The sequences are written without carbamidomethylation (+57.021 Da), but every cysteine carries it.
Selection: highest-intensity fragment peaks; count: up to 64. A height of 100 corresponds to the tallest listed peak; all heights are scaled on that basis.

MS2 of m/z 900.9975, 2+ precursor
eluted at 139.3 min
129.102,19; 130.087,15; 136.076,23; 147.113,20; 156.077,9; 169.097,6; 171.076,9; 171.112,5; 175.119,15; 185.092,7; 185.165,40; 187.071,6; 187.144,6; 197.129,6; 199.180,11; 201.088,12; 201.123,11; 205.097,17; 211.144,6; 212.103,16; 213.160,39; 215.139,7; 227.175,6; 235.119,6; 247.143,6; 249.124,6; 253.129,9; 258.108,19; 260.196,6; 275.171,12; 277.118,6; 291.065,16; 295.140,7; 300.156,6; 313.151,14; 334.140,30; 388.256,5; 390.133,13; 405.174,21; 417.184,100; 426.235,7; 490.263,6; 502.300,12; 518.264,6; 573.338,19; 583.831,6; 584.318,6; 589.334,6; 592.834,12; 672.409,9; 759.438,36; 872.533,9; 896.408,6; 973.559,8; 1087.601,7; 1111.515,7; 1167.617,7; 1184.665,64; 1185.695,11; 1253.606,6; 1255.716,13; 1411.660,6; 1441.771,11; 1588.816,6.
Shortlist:
1. LVFGEAPNTISVANLGAK	0.99
Precursor mass error: +1.3 ppm | Backbone bonds with an ion: 14 of 17 | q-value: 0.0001 | Species: Caenorhabditis elegans | Observed mass: 1799.980 Da | Order taken from the database: L1-V2, G4-E5, G16-A17
Explained peaks: y1-H2O+ (129.102), y1-NH3+ (130.087), y1+ (147.113), internal-AP (169.097), internal-VA (171.112), a2+ (185.165), internal-GE (187.071), internal-TI-CO (187.144), internal-TI-H2O (197.129), internal-EA (201.088), y2-NH3+ (201.123), internal-FG (205.097), internal-PN (212.103), b2+ (213.160), internal-TI (215.139), internal-VF (247.143), internal-GEA (258.108), y3+ (275.171), internal-PNT-H2O (295.140), internal-PNT (313.151), internal-FGE (334.140), y4+ (388.256), internal-FGEA (405.174), internal-PNTI (426.235), y5+ (502.300), y6+ (573.338), y12-H2O++ (583.831), y12-NH3++ (584.318), y12++ (592.834), y7+ (672.409), y8+ (759.438), y9+ (872.533), y10+ (973.559), y11+ (1087.601), y12-NH3+ (1167.617), y12+ (1184.665), y13+ (1255.716), y15+ (1441.771), y16+ (1588.816)

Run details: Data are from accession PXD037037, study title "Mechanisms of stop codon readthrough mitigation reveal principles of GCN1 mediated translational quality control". Organisms in this study: Caenorhabditis elegans and Homo sapiens. The protease used was trypsin. Acquisition: HCD on Q Exactive HF.